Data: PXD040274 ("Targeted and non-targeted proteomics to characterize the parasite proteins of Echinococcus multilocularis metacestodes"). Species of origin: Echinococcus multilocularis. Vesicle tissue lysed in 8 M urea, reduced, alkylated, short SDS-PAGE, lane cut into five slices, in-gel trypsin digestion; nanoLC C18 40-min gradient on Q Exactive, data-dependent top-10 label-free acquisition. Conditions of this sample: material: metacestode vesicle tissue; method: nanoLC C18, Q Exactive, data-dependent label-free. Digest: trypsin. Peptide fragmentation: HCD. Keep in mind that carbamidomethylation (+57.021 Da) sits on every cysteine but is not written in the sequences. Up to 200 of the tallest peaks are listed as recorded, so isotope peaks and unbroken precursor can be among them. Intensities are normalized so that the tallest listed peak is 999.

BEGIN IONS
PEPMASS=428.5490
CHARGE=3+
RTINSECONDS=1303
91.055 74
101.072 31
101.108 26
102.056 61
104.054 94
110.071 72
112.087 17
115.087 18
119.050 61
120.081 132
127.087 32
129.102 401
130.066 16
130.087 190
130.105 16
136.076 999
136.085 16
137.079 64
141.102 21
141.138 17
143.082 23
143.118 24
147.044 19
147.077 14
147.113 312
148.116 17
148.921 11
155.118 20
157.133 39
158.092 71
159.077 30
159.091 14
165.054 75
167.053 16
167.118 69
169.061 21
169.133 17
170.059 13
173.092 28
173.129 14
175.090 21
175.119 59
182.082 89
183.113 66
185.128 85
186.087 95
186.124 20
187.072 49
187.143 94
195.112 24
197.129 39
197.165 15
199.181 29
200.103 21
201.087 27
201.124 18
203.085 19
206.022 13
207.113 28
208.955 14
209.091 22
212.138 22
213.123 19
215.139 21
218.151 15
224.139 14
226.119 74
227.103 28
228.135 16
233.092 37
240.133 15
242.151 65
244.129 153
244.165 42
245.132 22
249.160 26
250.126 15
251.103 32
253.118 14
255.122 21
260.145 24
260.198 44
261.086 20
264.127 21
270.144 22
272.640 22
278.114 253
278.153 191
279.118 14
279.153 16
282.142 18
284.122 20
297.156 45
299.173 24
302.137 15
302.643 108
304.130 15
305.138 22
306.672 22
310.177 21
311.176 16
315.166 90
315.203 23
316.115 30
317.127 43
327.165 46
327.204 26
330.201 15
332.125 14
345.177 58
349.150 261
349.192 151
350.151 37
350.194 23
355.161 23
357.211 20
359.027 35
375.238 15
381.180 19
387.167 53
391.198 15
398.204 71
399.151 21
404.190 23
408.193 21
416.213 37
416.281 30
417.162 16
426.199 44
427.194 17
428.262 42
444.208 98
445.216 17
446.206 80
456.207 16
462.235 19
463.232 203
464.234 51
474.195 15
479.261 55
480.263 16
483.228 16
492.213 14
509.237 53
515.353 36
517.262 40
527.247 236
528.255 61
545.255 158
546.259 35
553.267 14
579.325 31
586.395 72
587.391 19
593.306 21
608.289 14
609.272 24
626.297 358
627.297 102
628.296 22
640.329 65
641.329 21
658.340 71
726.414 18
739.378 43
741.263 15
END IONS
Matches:
#1 KDAETLYNAMK - confident
Modifications: none; Chemical formula: C55H90N14O19S; Precursor error: +1.9 ppm; Cleavages seen: 9 of 10; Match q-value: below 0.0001; Order taken from the database: K1-D2
Identified fragments: 147.113 is y1 | 278.153 is y2 | 349.192 is y3 | 463.232 is y4 | 626.297 is y5 | 739.378 is y6 | 244.129 is b2 | 315.166 is b3 | 444.208 is b4 | 545.255 is b5 | 658.340 is b6 | 129.102 is y1-H2O | 130.087 is y1-NH3 | 260.145 is y2-H2O | 446.206 is y4-NH3 | 609.272 is y5-NH3 | 305.138 is y5-NH3++ | 226.119 is b2-H2O | 227.103 is b2-NH3 | 297.156 is b3-H2O | 426.199 is b4-H2O | 527.247 is b5-H2O | 264.127 is b5-H2O++ | 640.329 is b6-H2O | 101.108 is a1 | 416.213 is a4 | 517.262 is a5 | 158.092 is internal-NA-CO | 159.077 is internal-DA-CO | 173.092 is internal-AE-CO | 175.090 is internal-AM-CO | 186.087 is internal-NA | 187.072 is internal-DA | 187.143 is internal-TL-CO | 197.129 is internal-TL-H2O | 201.087 is internal-AE | 203.085 is internal-AM | 215.139 is internal-TL | 278.114 is internal-YN | 284.122 is internal-AET-H2O | 302.137 is internal-AET | 316.115 is internal-DAE | 317.127 is internal-NAM | 349.150 is internal-YNA | 391.198 is internal-LYN | 417.162 is internal-DAET | 462.235 is internal-LYNA | 102.056 is imm. E | 104.054 is imm. M | 136.076 is imm. Y | 130.105 is y1-H2O M+1 | 137.079 is imm. Y M+1 | 148.116 is y1 M+1 | 245.132 is b2 M+1 | 279.118 is internal-YN M+1 | 350.151 is internal-YNA M+1 | 350.194 is y3 M+1 | 464.234 is y4 M+1 | 528.255 is b5-H2O M+1 | 546.259 is b5 M+1 | 627.297 is y5 M+1 | 628.296 is y5 M+2 | 641.329 is b6-H2O M+1